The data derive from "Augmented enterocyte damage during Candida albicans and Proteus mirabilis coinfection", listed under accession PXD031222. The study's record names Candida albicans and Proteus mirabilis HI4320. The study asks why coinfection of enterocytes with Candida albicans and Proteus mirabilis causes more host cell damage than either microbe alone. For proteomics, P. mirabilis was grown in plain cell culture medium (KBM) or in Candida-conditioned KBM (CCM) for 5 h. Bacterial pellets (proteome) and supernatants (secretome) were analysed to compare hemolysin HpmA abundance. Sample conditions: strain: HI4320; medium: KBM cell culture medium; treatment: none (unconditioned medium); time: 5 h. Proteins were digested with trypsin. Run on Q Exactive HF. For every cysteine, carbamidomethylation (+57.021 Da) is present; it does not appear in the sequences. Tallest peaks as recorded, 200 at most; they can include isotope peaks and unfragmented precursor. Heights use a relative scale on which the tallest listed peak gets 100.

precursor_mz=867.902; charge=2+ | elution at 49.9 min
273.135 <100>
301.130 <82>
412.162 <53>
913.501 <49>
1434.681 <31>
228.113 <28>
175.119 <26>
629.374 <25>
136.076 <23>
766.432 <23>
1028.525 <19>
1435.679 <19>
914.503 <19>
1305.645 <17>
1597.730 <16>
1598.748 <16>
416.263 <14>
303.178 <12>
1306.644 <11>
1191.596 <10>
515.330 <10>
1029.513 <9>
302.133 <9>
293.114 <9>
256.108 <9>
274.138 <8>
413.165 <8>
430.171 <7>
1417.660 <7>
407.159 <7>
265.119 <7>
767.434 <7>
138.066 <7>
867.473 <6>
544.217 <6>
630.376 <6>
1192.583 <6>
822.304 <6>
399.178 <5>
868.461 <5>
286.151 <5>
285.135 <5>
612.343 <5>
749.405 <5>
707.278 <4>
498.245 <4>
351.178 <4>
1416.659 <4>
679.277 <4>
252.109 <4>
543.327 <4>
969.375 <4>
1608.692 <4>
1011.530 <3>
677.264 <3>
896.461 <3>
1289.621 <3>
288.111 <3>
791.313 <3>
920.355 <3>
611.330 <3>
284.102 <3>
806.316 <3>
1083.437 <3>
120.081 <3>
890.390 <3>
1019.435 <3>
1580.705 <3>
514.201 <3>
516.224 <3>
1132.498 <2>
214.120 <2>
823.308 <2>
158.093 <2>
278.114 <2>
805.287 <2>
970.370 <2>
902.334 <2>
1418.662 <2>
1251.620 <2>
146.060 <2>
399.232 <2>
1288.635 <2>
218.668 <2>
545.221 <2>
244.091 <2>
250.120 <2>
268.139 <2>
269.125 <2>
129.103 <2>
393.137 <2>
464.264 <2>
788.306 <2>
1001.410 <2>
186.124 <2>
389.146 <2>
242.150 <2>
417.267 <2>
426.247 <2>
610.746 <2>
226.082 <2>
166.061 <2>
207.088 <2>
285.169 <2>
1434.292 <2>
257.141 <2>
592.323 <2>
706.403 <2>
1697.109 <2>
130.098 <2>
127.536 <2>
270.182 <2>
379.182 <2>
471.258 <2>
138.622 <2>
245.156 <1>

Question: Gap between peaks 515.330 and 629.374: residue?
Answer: Gap 114.044: asparagine (N), residue mass 114.043.

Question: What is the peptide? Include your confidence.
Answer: HYENYDFHNVIQR (almost certain)

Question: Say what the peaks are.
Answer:
m/z 120.08: immonium F
m/z 136.08: immonium Y
m/z 158.09: y1-NH3
m/z 175.12: y1
m/z 186.12: int NV-CO
m/z 214.12: int NV
m/z 226.08: int EN-H2O
m/z 242.15: int IQ
m/z 244.09: int EN
m/z 250.12: int NY-CO
m/z 252.11: int HN
m/z 257.14: int FH-CO
m/z 265.12: int YE-CO
m/z 273.14: a2
m/z 274.14: a2 13C
m/z 278.11: int NY
m/z 285.14: int FH
m/z 285.17: y2-H2O
m/z 286.15: y2-NH3
m/z 293.11: int YE
m/z 301.13: b2
m/z 302.13: b2 13C
m/z 303.18: y2
m/z 351.18: int HNV
m/z 389.15: int YEN-H2O
m/z 393.14: int NYD
m/z 399.18: int FHN
m/z 399.23: y3-NH3
m/z 407.16: int YEN
m/z 412.16: b3-H2O
m/z 413.17: b3-H2O 13C
m/z 416.26: y3
m/z 417.27: y3 13C
m/z 430.17: b3
m/z 464.26: int HNVI
m/z 498.25: int FHNV
m/z 515.33: y4
m/z 516.22: a4
m/z 544.22: b4
m/z 545.22: b4 13C
m/z 610.75: b9^2
m/z 612.34: y5-NH3
m/z 629.37: y5
m/z 630.38: y5 13C
m/z 707.28: b5
m/z 749.41: y6-NH3
m/z 766.43: y6
m/z 767.43: y6 13C
m/z 805.29: b6-NH3
m/z 822.30: b6
m/z 823.31: b6 13C
m/z 896.46: y7-NH3
m/z 913.50: y7
m/z 914.50: y7 13C
m/z 969.38: b7
m/z 970.37: b7 13C
m/z 1028.53: y8
m/z 1191.60: y9
m/z 1305.65: y10
m/z 1306.64: y10 13C
m/z 1416.66: y11-H2O
m/z 1417.66: y11-NH3
m/z 1418.66: y11-NH3 13C
m/z 1434.68: y11
m/z 1435.68: y11 13C
m/z 1580.71: y12-NH3
m/z 1597.73: y12